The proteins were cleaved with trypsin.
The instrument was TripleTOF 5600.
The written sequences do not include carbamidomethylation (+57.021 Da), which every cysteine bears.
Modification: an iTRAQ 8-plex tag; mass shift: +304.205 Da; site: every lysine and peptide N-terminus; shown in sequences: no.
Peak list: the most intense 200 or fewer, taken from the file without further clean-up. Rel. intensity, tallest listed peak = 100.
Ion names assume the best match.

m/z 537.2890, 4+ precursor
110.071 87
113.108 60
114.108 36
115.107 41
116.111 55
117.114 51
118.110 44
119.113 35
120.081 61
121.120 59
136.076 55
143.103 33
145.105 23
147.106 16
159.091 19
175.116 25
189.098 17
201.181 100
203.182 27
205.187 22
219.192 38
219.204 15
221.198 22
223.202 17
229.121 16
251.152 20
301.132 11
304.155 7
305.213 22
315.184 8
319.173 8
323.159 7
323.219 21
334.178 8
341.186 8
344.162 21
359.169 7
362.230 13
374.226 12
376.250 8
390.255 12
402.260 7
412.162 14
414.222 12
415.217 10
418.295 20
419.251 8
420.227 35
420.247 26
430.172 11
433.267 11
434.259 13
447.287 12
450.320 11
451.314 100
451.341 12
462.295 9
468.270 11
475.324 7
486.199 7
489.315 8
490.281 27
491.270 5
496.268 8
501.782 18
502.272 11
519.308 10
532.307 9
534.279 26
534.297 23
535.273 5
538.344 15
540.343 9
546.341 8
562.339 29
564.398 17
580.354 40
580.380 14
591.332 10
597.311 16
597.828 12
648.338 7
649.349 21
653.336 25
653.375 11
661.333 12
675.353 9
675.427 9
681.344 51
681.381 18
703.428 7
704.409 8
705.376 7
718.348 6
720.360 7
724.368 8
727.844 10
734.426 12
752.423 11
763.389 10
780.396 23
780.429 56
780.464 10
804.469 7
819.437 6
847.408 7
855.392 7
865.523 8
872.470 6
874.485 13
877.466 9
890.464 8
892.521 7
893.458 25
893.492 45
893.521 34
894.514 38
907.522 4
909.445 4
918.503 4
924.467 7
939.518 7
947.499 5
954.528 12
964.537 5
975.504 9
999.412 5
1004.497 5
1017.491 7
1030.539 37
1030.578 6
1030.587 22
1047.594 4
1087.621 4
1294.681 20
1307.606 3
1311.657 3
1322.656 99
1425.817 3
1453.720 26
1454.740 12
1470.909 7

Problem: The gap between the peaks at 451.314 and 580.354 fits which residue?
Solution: Gap: 129.040 | Match: glutamate (E) | Residue mass: 129.043

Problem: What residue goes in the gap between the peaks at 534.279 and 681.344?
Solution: A gap of 147.065 fits phenylalanine (F), residue mass 147.068.

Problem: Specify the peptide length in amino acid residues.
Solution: Residue count: 12.

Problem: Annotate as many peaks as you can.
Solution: [(110.071, "Imm-H"), (113.108, "tag reporter"), (114.108, "tag reporter"), (115.107, "tag reporter"), (116.111, "tag reporter"), (117.114, "tag reporter"), (118.110, "tag reporter"), (119.113, "tag reporter"), (121.120, "tag reporter"), (136.076, "Imm-Y"), (305.213, "intact tag"), (451.314, "y1"), (534.279, "b2"), (562.339, "y2-H2O"), (580.354, "y2"), (597.311, "b7²⁺"), (675.353, "y8-NH3²⁺"), (675.427, "y3-H2O"), (681.344, "b3"), (718.348, "b9-H2O²⁺"), (763.389, "b4-NH3"), (893.492, "b5"), (1322.656, "b8")]

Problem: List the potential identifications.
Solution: DNFVLHYEMLEK
How sure: confident, 99%